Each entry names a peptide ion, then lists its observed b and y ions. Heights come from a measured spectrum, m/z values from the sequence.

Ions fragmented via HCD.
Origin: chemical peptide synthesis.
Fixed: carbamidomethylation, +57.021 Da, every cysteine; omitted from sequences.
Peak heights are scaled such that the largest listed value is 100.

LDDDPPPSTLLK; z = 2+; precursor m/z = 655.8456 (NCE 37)
147.113 12 y1
229.118 41 b2
260.197 7 y2
329.710 3 y6^2
344.145 22 b3
373.281 4 y3
378.237 30 y7^2
426.763 23 y8^2
459.172 10 b4
474.329 6 y4
556.225 3 b5
561.361 5 y5
653.278 1 b6
658.413 39 y6
755.466 96 y7
852.519 100 y8
938.410 1 b9
967.546 1 y9
1051.494 1 b10
1082.573 1 y10
1197.600 1 y11

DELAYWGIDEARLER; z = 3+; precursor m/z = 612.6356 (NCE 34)
175.119 21 y1
245.077 93 b2
304.162 2 y2
322.696 8 y5^2
358.161 30 b3
387.217 24 y6^2
417.246 3 y3
429.198 10 b4
444.730 5 y7^2
501.272 4 y8^2
529.783 43 y9^2
573.347 1 y4
622.823 80 y10^2
644.384 3 y5
704.354 89 y11^2
739.873 100 y12^2
773.426 6 y6
796.415 41 y13^2
888.453 3 y7
1001.537 1 y8
1058.559 3 y9
1244.638 1 y10

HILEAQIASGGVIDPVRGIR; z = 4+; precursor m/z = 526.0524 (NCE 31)
175.119 11 y1
247.142 1 b4^2
251.150 12 b2
282.661 5 b5^2
288.203 1 y2
345.224 1 y3
346.690 10 b6^2
349.227 87 y6^2
364.234 4 b3
403.232 8 b7^2
406.741 3 y7^2
409.239 1 y12^3
438.751 2 b8^2
463.283 11 y8^2
482.267 1 b9^2
493.277 18 b4
501.326 1 y4
512.817 3 y9^2
541.327 21 y10^2
564.314 23 b5
569.838 44 y11^2
600.394 1 y5
613.354 100 y12^2
648.873 66 y13^2
692.373 73 b6
697.447 11 y6
705.415 14 y14^2
805.457 11 b7
812.474 1 y7
876.494 2 b8

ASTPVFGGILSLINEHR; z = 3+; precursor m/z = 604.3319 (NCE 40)
156.593 2 y2^2
159.076 12 b2
175.119 48 y1
260.124 1 b3
278.135 5 y4^2
312.178 78 y2
334.677 11 y5^2
357.177 2 b4
391.219 7 y6^2
434.735 8 y7^2
441.220 19 y3
456.245 2 b5
491.277 7 y8^2
547.819 1 y9^2
555.263 100 y4
576.330 3 y10^2
604.841 5 y11^2
668.347 75 y5
678.375 6 y12^2
727.909 1 y13^2
776.436 2 y14^2
781.432 32 y6
868.464 83 y7
870.476 3 y16^2
981.548 50 y8
1094.632 6 y9
1151.653 9 y10
1208.675 24 y11
1355.743 28 y12
1454.811 3 y13

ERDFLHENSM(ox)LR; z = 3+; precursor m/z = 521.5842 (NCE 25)
175.119 9 y1
286.151 2 b2
288.203 5 y2
383.182 3 y6^2
399.698 100 b6^2
401.178 14 b3
435.238 3 y3
451.711 55 y7^2
464.220 78 b7^2
508.253 6 y8^2
521.241 34 b8^2
548.246 14 b4
564.757 8 b9^2
581.787 18 y9^2
636.313 54 y5
638.275 9 b10^2
639.301 9 y10^2
661.330 72 b5
694.817 6 b11^2
765.356 66 y6
798.389 10 b6
902.415 6 y7

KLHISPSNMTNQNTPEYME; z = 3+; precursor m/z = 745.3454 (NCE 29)
148.060 100 y1
242.186 6 b2
279.101 58 y2
379.245 9 b3
439.248 5 b8^2
442.164 4 y3
492.329 15 b4
555.292 5 b10^2
579.361 12 b5
612.314 9 b11^2
668.260 20 y5
676.343 17 b12^2
733.364 17 b13^2
783.888 51 b14^2
877.489 7 b8
896.936 65 b16^2
978.468 29 b17^2
1043.988 11 b18^2

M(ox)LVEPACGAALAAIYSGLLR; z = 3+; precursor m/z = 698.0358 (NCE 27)
360.195 27 b3
458.309 48 y4
545.341 31 y5
708.404 100 y6
821.488 56 y7
892.525 77 y8
963.562 44 y9
1016.454 66 b10

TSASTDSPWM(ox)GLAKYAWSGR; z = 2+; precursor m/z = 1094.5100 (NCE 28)
175.119 12 y1
232.140 7 y2
319.172 11 y3
505.252 22 y4
563.231 7 b6
576.289 22 y5
739.352 33 y6
769.882 46 y13^2
813.398 100 y14^2
867.447 21 y7
921.436 9 y16^2
938.484 24 y8
964.952 9 y17^2
1000.470 22 y18^2
1108.590 35 y10
1538.757 20 y13

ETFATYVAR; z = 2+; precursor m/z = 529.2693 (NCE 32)
175.119 16 y1
231.098 15 b2
246.156 18 y2
254.648 1 y4^2
305.171 2 y5^2
340.690 1 y6^2
345.224 30 y3
378.166 3 b3
414.224 1 y7^2
449.203 1 b4
508.288 62 y4
550.251 1 b5
609.336 100 y5
680.373 73 y6
827.441 48 y7
928.489 2 y8

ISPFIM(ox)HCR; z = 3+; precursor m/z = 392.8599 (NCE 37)
175.119 55 y1
201.123 34 b2
236.608 17 y3^2
310.126 13 y4^2
335.150 61 y2
366.668 12 y5^2
440.202 11 y6^2
445.245 2 b4
472.209 100 y3
488.728 5 y7^2
619.244 50 y4
732.328 26 y5
879.396 16 y6

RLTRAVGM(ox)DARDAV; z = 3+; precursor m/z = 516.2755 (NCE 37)
118.086 14 y1
186.124 1 b3^2
189.123 7 y2
264.174 18 b4^2
270.192 5 b2
299.693 5 b5^2
349.227 3 b6^2
371.240 4 b3
377.738 5 b7^2
397.179 3 y7^2
451.255 5 b8^2
460.251 7 y4
508.769 36 b9^2
531.289 100 y5
544.287 5 b10^2
646.315 25 y6
695.859 4 y13^2
850.372 6 y8

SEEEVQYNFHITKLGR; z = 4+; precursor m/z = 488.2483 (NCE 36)
175.119 11 y1
217.082 72 b2
232.140 20 y2
345.224 27 y3
346.124 23 b3
412.759 49 y7^2
473.319 20 y4
475.167 26 b4
486.293 23 y8^2
543.314 31 y9^2
574.367 100 y5
624.846 44 y10^2
687.451 96 y6
688.875 4 y11^2
738.410 9 y12^2
824.510 49 y7
971.578 15 y8
1085.621 13 y9

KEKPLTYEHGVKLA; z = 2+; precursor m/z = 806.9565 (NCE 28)
258.145 25 b2
331.234 35 y3
386.240 54 b3
614.340 23 y11^2
624.383 21 y6
641.843 26 b11^2
678.388 25 y12^2
705.891 68 b12^2
742.909 22 y13^2
753.425 39 y7
762.433 100 b13^2
1227.673 75 y11

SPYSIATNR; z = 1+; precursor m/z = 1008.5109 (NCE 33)
175.119 100 y1
185.092 19 b2
289.162 34 y2
348.155 62 b3
390.210 23 y3
435.187 99 b4
461.247 43 y4
548.271 47 b5
574.331 18 y5
619.309 48 b6
661.363 29 y6
720.356 15 b7
824.426 22 y7
834.399 14 b8
921.479 14 y8